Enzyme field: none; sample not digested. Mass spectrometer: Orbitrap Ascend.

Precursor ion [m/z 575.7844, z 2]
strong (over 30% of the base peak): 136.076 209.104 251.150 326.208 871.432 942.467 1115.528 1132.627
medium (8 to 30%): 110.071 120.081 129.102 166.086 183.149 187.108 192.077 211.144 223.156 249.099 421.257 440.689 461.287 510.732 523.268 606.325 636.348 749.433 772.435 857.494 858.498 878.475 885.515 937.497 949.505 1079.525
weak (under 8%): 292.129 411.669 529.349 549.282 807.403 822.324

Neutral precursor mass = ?
It comes to 1149.554 Da, via (m/z − 1.00728) × 2.

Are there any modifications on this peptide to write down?
None.

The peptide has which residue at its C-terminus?
F (phenylalanine).

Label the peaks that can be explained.
166.086 = y1, 421.257 = y3, 871.432 = y7, 942.467 = y8, 1079.525 = y9, 209.104 = b2, 110.071 = immonium H, 120.081 = immonium F, 136.076 = immonium Y

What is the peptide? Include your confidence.
1. AHAGTYEVRF 0.99

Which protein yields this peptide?
Translocon-associated protein subunit delta (SSR4, P51571), residues 97 to 106.

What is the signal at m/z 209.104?
m/z 209.104 is due to b2, that is, the first 2 residues (AH), charge 1+.